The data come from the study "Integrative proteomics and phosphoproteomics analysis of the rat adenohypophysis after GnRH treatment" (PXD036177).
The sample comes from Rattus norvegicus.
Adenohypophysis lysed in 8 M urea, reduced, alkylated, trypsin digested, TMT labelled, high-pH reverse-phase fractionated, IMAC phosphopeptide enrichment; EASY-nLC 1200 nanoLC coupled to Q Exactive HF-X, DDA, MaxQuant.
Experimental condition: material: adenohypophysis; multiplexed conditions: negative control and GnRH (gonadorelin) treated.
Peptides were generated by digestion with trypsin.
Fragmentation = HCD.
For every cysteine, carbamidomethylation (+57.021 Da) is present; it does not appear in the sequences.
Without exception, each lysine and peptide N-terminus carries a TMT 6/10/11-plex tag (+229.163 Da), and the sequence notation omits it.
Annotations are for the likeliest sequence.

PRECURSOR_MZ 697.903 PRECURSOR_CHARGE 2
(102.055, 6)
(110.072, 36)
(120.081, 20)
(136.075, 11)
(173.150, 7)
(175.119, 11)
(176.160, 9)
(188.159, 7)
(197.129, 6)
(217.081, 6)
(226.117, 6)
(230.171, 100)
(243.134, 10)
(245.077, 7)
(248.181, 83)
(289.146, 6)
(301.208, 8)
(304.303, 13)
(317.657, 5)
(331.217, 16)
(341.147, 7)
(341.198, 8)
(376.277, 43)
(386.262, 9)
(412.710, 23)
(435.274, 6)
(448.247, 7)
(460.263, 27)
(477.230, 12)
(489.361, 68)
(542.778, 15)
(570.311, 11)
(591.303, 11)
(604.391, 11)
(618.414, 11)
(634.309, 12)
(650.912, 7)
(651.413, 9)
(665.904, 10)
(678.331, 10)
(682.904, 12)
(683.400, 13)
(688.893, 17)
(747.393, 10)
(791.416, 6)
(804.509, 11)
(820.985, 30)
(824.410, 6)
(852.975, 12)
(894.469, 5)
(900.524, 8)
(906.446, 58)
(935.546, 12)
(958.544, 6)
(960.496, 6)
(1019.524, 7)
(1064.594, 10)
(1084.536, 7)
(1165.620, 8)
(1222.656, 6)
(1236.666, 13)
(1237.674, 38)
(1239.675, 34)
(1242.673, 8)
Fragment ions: 376.277 y1; 489.361 y2; 604.391 y3; 804.509 y5; 935.546 y6; 1064.594 y7; 331.217 b1; 460.263 b2; 591.303 b3; 678.331 b4; 791.416 b5; 906.446 b6; 1019.524 b7; 688.893 p-18(2+); 102.055 Imm-E; 230.171 cleaved tag
First choice: TEMSIDLK, very high
Modifications: only the fixed ones
Chemical formula: C55[13C]8H109N11[15N]2O19S
Theoretical neutral mass: 1393.7892 Da
Bonds covered: 7 of 7
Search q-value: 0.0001
Precursor neutral mass: 1393.791 Da